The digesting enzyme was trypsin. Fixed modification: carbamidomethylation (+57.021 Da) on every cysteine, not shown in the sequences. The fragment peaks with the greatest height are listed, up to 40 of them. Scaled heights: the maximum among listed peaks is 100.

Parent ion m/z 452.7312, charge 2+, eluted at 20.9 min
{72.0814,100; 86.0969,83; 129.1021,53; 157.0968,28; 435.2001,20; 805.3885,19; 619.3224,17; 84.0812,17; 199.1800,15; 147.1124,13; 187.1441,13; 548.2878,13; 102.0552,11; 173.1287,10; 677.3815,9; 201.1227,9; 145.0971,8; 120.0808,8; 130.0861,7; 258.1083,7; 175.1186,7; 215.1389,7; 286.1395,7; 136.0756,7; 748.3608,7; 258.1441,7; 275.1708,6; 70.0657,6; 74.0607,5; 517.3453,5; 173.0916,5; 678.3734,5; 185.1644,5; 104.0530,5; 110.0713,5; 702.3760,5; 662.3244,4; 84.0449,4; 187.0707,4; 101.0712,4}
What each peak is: 72.08 (imm V) | 84.04 (imm E-H2O) | 84.08 (imm K-NH3) | 86.10 (imm L/I) | 101.07 (imm Q) | 102.06 (imm E) | 129.10 (a2) | 130.09 (y1-NH3) | 147.11 (y1) | 157.10 (b2) | 187.07 (internal GE) | 258.11 (internal GEA) | 258.14 (a3) | 275.17 (y2) | 286.14 (b3) | 435.20 (y3) | 548.29 (y4) | 619.32 (y5) | 748.36 (y6) | 805.39 (y7)
Candidate peptides:
- VGEALCQK - 99%
Mods: only the fixed ones
Calculated mass: 903.4484 Da
Explained intensity: 75%
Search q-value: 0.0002